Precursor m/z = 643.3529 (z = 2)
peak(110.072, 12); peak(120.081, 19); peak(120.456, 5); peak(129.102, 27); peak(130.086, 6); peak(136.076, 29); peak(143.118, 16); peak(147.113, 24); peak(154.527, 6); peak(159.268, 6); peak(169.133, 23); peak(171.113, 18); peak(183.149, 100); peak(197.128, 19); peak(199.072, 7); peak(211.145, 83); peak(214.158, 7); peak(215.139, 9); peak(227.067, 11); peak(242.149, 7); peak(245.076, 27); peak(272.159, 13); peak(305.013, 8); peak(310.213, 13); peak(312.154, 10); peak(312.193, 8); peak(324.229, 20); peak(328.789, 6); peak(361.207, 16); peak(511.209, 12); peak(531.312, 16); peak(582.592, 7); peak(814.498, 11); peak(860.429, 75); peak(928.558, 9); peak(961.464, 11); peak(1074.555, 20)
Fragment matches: 147.113 (y1) | 361.207 (y3) | 531.312 (y5) | 814.498 (y8) | 245.076 (b2) | 129.102 (y1-18) | 130.086 (y1-17) | 272.159 (y2-18) | 227.067 (b2-18) | 511.209 (b5-18) | 242.149 (int(GLA))
Possible sequences:
#1 EDLNGLLGLAE(me)K 90%
Modified residues: methylation on E11; Formula: C56H96N14O20; Precursor error: -1.0 ppm; Intensity explained: 24%; Bond coverage: 5 of 11; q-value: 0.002; Protein match: Ribonuclease PH (rph, P28619); Measured neutral mass: 1284.691 Da; Order taken from the database: E1-D2, L3-N4, G5-L7, G8-L9, A10-E11

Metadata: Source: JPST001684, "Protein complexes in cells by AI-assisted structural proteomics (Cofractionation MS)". The biological material was derived from Bacillus subtilis subsp. subtilis str. 168. The sample: strain: 168. Digestion of the proteins employed trypsin. The experiment used Q Exactive as its mass spectrometer.